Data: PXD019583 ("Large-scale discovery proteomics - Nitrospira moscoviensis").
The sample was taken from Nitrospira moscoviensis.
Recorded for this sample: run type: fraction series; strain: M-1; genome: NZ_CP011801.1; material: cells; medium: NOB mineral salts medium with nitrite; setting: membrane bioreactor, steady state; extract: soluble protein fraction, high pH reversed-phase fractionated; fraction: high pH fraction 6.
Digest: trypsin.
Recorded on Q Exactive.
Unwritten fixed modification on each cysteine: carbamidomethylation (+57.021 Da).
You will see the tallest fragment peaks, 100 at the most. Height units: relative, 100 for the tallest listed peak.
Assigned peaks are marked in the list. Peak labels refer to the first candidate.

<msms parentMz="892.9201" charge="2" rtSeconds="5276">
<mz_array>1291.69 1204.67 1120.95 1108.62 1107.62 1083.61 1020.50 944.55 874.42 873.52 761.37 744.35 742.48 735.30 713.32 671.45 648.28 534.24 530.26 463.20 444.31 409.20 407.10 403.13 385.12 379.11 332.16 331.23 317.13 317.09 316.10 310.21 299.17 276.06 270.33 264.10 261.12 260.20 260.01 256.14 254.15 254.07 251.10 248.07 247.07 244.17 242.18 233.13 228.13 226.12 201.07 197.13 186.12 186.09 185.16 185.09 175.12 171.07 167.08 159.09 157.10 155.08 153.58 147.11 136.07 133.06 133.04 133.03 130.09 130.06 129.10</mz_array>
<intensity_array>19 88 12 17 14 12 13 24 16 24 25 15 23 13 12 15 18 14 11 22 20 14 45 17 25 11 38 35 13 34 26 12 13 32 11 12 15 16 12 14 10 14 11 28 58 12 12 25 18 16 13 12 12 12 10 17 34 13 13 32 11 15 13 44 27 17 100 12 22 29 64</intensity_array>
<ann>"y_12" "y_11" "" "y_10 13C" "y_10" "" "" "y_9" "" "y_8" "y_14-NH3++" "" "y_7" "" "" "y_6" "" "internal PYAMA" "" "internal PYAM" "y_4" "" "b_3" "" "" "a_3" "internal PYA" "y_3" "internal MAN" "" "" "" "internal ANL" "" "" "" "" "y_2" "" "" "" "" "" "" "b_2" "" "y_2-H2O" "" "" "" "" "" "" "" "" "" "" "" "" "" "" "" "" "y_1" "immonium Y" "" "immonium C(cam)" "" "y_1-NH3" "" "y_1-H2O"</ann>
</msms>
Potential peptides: {"MDCSSPYAMANLIALK": "high, 99%"}
Modified residues: only the fixed ones
Precursor mass error: -2.8 ppm
Explained intensity: 52%
Protein: Phosphoglucomutase (pgm, A0A0K2GD12)
Position in protein: 279-294
Taxon: Nitrospira moscoviensis
Observed mass: 1783.826 Da
Order not shown by the fragments: M1-D2, N11-L12